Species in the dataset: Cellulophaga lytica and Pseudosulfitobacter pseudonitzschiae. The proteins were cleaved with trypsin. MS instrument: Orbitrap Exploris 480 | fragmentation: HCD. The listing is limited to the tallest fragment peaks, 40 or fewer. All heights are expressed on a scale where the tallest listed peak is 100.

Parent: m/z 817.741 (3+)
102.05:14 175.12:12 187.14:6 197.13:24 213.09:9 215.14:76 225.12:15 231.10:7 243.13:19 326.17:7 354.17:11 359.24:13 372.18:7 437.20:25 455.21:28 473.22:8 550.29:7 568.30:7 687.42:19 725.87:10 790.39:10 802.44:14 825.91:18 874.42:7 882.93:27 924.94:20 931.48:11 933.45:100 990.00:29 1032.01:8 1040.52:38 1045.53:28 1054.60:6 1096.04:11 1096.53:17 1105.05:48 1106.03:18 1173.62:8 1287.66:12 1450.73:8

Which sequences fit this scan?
{"EIETITNAEYNKNEDTNIAIR": "99%"}

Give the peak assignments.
{"175.12": "y1", "359.24": "y3", "687.42": "y6", "802.44": "y7", "931.48": "y8", "1045.53": "y9", "1173.62": "y10", "1287.66": "y11", "1450.73": "y12", "725.87": "y12++", "790.39": "y13++", "825.91": "y14++", "882.93": "y15++", "933.45": "y16++", "990.00": "y17++", "1040.52": "y18++", "1105.05": "y19++", "243.13": "b2", "372.18": "b3", "473.22": "b4", "874.42": "y15-NH3++", "924.94": "y16-NH3++", "1032.01": "y18-NH3++", "1096.04": "y19-H2O++", "1096.53": "y19-NH3++", "225.12": "b2-H2O", "354.17": "b3-H2O", "455.21": "b4-H2O", "568.30": "b5-H2O", "102.05": "a1", "215.14": "a2", "213.09": "internal-ET-H2O", "231.10": "internal-ET"}

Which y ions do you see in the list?
y1, y3, y6, y7, y8, y9, y10, y11, y12, y13, y14, y15, y16, y17, y18 and y19.

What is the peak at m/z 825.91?
Peak at m/z 825.91, assigned y14++: the last 14 residues (AEYNKNEDTNIAIR), charge 2+.

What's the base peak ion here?
At m/z 933.45: y16++, corresponding to the last 16 residues (TNAEYNKNEDTNIAIR), charge 2+.